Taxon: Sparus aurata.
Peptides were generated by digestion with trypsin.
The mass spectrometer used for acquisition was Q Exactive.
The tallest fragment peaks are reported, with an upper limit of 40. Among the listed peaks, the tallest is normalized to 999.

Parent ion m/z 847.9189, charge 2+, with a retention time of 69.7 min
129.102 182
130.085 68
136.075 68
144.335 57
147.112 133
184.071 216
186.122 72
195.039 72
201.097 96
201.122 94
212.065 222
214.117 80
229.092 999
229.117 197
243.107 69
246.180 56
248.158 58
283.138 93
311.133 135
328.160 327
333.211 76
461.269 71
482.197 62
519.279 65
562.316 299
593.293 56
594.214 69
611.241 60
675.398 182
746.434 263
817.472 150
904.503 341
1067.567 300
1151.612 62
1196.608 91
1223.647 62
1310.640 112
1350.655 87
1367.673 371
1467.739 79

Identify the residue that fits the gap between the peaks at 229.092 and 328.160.
Observed difference: 99.068. Matching residue: valine (V). Residue mass: 99.068.

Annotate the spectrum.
{"229.09": "b2", "1367.67": "y13", "904.50": "y9", "328.16": "b3", "1067.57": "y10", "562.32": "y5", "746.43": "y7", "212.07": "b2-NH3", "129.10": "y1-H2O", "675.40": "y6", "817.47": "y8", "311.13": "b3-NH3", "147.11": "y1", "1310.64": "y12", "201.10": "a2", "1196.61": "y11", "1350.66": "y13-NH3", "214.12": "int. NV", "333.21": "y3", "186.12": "int. NV-CO", "461.27": "y4", "130.09": "y1-NH3", "136.08": "Imm-Y", "482.20": "b5-NH3", "611.24": "b6-NH3", "246.18": "y2"}

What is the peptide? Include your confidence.
#1 NNVGNEYSAALTQSVK (99%)

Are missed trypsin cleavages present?
It has none.

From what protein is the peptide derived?
HLA class II histocompatibility antigen, DRB1-4 beta chain-like (LOC115577687, A0A671TU64), residues 96 to 111.

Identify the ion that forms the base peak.
The ion b2 accounts for m/z 229.092: the first 2 residues (NN), charge 1+.